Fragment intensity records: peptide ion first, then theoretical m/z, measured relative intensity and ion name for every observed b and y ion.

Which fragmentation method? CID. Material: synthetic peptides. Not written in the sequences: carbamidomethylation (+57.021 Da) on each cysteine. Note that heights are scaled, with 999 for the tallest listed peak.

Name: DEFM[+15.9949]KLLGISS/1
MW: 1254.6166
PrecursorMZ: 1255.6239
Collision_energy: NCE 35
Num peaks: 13
392.145 20 b3
539.181 60 b4
589.356 10 y6
667.276 60 b5
717.451 50 y7
780.360 180 b6
864.486 20 y8
893.444 370 b7
950.465 120 b8
1011.554 50 y9
1063.549 999 b9
1140.597 120 y10
1150.581 360 b10

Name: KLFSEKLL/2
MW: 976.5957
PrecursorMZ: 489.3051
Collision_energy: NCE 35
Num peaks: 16
242.186 120 b2
245.186 230 y2
367.216 10 b6++
368.716 10 y6++
373.281 110 y3
389.255 90 b3
423.758 999 b7++
425.258 70 y7++
476.287 40 b4
502.324 40 y4
589.356 190 y5
605.329 350 b5
733.424 500 b6
736.424 659 y6
846.508 100 b7
849.508 480 y7

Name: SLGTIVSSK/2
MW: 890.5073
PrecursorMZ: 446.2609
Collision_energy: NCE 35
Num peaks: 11
201.123 280 b2
258.145 30 b3
321.177 60 y3
359.193 50 b4
402.745 20 y8++
420.245 80 y4
472.277 30 b5
533.329 90 y5
571.345 40 b6
634.377 40 y6
691.398 999 y7

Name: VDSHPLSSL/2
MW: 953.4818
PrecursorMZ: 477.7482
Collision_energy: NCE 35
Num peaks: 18
215.103 320 b2
219.134 547 y2
220.100 38 b4++
302.135 38 b3
306.166 245 y3
368.685 38 b7++
412.201 698 b8++
419.250 57 y4
428.214 57 y8++
439.194 679 b4
516.303 811 y5
536.246 19 b5
649.330 792 b6
653.362 38 y6
736.362 773 b7
740.394 792 y7
823.394 999 b8
855.421 302 y8

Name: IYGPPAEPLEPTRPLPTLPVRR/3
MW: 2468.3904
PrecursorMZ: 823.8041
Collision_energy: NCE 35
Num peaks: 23
419.767 42 y7++
524.835 62 y9++
599.319 42 b6
701.936 395 y12++
711.375 42 b13++
728.361 125 b7
741.473 21 y6
759.901 62 b14++
766.457 83 y13++
816.443 104 b15++
838.526 42 y7
871.525 999 y15++
915.493 21 b17++
936.047 250 y16++
972.035 125 b18++
1020.562 625 b19++
1048.663 21 y9
1067.541 125 b10
1068.618 208 y19++
1070.096 83 b20++
1097.129 895 y20++
1148.147 146 b21++
1178.660 104 y21++

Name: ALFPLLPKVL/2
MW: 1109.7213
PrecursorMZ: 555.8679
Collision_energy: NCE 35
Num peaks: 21
185.128 70 b2
231.170 20 y2
285.205 30 y5++
332.197 280 b3
359.265 40 y3
390.273 390 y7++
429.250 50 b4
440.786 40 b8++
456.318 400 y4
463.807 949 y8++
490.321 150 b9++
520.349 20 y9++
542.334 80 b5
569.402 80 y5
655.418 300 b6
682.486 40 y6
752.471 30 b7
779.539 999 y7
880.565 40 b8
926.607 140 y8
979.634 70 b9

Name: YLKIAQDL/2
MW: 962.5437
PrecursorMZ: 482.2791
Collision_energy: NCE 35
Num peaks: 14
247.129 220 y2
277.155 350 b2
359.218 20 b6++
375.187 110 y3
405.250 110 b3
416.732 420 b7++
446.225 70 y4
518.334 80 b4
559.309 220 y5
589.371 170 b5
687.404 999 y6
717.429 310 b6
800.488 50 y7
832.456 220 b7

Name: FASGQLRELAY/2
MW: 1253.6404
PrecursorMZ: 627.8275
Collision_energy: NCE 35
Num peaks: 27
182.081 60 y1
219.113 70 b2
253.118 250 y2
306.145 30 b3
363.166 10 b4
366.202 30 y3
380.709 20 b7++
445.230 40 b8++
446.748 20 y7++
475.259 10 y8++
491.225 70 b5
495.245 70 y4
501.772 300 b9++
518.775 150 y9++
537.291 999 b10++
554.293 120 y10++
604.309 180 b6
651.346 220 y5
760.410 160 b7
764.430 190 y6
889.453 130 b8
892.489 50 y7
949.510 100 y8
1002.537 689 b9
1036.542 310 y9
1073.574 330 b10
1107.579 10 y10

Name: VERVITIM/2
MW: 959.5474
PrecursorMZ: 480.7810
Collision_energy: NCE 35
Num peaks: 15
150.058 270 y1
229.118 30 b2
263.142 360 y2
349.713 70 b6++
364.190 210 y3
366.725 20 y6++
385.219 100 b3
406.255 470 b7++
431.247 80 y7++
576.343 30 y5
597.372 599 b5
698.420 589 b6
732.444 80 y6
811.504 999 b7
861.486 10 y7

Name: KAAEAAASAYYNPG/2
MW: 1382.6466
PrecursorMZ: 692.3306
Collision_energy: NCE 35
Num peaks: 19
287.135 80 y3
400.219 20 b4
450.198 50 y4
471.256 30 b5
542.293 100 b6
549.267 30 b11++
606.288 190 b12++
613.262 270 y5
654.815 150 b13++
684.299 60 y6
700.362 30 b8
771.331 240 y7
842.368 60 y8
913.405 30 y9
934.463 160 b10
984.442 10 y10
1097.526 240 b11
1113.485 10 y11
1211.569 999 b12

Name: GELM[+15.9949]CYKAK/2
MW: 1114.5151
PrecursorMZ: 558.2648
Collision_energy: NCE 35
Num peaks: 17
187.071 40 b2
218.150 70 y2
300.155 60 b3
346.245 50 y3
408.691 70 y6++
447.191 40 b4
465.233 999 y7++
485.212 30 b8++
509.308 80 y4
529.754 40 y8++
607.221 30 b5
669.339 190 y5
770.285 60 b6
816.374 190 y6
898.380 40 b7
929.458 90 y7
969.417 130 b8

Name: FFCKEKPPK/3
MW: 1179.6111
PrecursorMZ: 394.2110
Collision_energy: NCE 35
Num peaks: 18
147.113 50 y1
171.113 10 y3++
235.160 20 y4++
244.166 40 y2
295.144 130 b2
341.218 220 y3
356.660 30 b5++
363.729 70 y6++
420.707 40 b6++
443.744 999 y7++
455.175 40 b3
469.313 90 y4
517.760 689 b8++
583.270 20 b4
598.356 40 y5
712.312 30 b5
726.451 20 y6
840.407 20 b6

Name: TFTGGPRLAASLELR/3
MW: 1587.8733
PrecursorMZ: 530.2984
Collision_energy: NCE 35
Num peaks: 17
249.123 110 b2
288.203 70 y2
350.171 20 b3
407.193 10 b4
417.246 60 y3
451.248 20 b9++
486.767 30 b10++
563.341 30 y10++
586.825 20 b12++
591.851 40 y11++
617.362 50 y5
620.362 90 y12++
651.346 20 b13++
670.886 999 y13++
688.399 50 y6
717.368 10 b7
744.420 20 y14++